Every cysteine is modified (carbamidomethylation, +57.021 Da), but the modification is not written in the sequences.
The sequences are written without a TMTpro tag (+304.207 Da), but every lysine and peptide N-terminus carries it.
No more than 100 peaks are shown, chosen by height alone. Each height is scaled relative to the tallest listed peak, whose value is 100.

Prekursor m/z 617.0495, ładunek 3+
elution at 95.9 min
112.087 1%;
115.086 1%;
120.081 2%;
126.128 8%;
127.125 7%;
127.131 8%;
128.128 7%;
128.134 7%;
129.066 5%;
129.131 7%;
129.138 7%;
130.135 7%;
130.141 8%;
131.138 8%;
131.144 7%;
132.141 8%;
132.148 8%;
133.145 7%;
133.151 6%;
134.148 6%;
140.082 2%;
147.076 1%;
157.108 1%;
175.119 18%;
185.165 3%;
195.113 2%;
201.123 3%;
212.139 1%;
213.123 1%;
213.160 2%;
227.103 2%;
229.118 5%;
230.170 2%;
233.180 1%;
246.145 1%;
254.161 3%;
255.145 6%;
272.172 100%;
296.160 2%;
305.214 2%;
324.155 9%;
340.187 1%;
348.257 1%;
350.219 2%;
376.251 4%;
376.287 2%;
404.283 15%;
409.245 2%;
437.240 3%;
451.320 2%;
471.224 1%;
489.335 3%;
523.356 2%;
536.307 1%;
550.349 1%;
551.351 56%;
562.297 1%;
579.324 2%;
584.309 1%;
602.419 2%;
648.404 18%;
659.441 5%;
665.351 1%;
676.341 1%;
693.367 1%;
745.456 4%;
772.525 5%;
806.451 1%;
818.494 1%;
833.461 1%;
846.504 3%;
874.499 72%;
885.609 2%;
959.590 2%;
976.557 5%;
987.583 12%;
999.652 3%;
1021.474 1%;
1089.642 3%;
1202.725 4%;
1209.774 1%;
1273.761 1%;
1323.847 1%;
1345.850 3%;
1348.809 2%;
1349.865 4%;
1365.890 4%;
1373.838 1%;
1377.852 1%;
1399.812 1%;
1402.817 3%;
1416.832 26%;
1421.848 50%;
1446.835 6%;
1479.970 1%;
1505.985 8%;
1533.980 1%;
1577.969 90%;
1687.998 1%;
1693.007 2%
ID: ALLGLLNPLRPDPR 0.99
Modified residues: only the fixed ones | Elemental formula: C78[13C]7H146N22[15N]2O21 | Theoretical neutral mass: 1848.1270 Da | Error: -0.2 ppm | Intensity explained: 50% | Bond coverage: 10 of 13 | Observed mass: 1848.127 Da
Peak annotations: 112.087 (immonium R-17) | 126.128 (reporter ion) | 127.125 (reporter ion) | 127.131 (reporter ion) | 128.128 (reporter ion) | 128.134 (reporter ion) | 129.131 (reporter ion) | 129.138 (reporter ion) | 130.135 (reporter ion) | 130.141 (reporter ion) | 131.138 (reporter ion) | 131.144 (reporter ion) | 132.141 (reporter ion) | 132.148 (reporter ion) | 133.145 (reporter ion) | 133.151 (reporter ion) | 134.148 (reporter ion) | 157.108 (y(1)-18) | 175.119 (y(1)) | 254.161 (y(2)-18) | 255.145 (y(2)-17) | 272.172 (y(2)) | 305.214 (tag ion) | 348.257 (a(1)) | 376.251 (b(1)) | 489.335 (b(2)) | 579.324 (PLRPD internal) | 602.419 (b(3)) | 659.441 (b(4)) | 772.525 (b(5)) | 833.461 (y(7)-17) | 885.609 (b(6)) | 999.652 (b(7)) | 1365.890 (b(10)) | 1577.969 (b(12))

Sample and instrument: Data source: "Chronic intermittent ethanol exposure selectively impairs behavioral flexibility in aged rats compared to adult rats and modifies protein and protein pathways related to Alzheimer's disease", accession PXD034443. Taxonomy: Rattus norvegicus. Recorded for this sample: material: hippocampus; time: young adult (8 weeks old at start); tmt mix: ethanol gavage and water gavage rats; fraction: 9. Digestion: trypsin. These spectra were measured on Q Exactive HF.